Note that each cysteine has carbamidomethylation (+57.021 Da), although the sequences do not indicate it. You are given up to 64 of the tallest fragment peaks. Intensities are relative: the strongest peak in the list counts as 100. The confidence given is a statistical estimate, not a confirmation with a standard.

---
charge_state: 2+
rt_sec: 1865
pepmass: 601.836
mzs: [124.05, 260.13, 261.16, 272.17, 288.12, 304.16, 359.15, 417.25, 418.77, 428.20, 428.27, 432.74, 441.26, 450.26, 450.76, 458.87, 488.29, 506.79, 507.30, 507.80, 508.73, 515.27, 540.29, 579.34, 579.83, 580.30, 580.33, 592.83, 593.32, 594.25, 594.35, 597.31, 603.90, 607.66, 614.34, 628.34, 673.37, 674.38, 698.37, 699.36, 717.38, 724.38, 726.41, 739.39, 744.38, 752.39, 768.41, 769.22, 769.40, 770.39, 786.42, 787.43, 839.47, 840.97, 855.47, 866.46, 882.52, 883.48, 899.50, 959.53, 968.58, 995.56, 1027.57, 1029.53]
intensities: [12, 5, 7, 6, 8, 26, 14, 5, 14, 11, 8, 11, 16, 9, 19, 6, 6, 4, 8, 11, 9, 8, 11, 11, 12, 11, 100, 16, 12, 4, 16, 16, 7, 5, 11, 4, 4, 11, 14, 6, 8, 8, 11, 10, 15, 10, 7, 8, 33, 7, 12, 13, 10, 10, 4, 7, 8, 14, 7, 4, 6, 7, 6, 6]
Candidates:
1) (+43.01)-FLIATGERPR, 0.90
Modified residues: carbamylation on the N-terminus; Molecular formula: C53H87N17O15; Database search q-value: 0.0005; Order not shown by the fragments: G6-E7, P9-R10
What each peak is:
- 272.17: y2 +PR
- 428.27: y3 +R
- 614.34: y5 +GE
- 786.42: y7 +AT
- 899.50: y8 +I
- 450.26: y8++
- 506.79: y9++ +L
- 304.16: b2 +(+43.01)-FL
- 417.25: b3 +I
- 488.29: b4 +A
- 540.29: y4-NH3
- 597.31: y5-NH3
- 698.37: y6-NH3
- 768.41: y7-H2O
- 769.40: y7-NH3
- 441.26: y8-H2O++
- 995.56: y9-NH3
- 628.34: b6-H2O
- 592.83: precursor-H2O++
- 593.32: precursor-NH3++

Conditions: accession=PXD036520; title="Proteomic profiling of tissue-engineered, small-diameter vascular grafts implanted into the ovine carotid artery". The analysed material came from Ovis aries. Digestion was done with trypsin. Recorded on timsTOF Pro.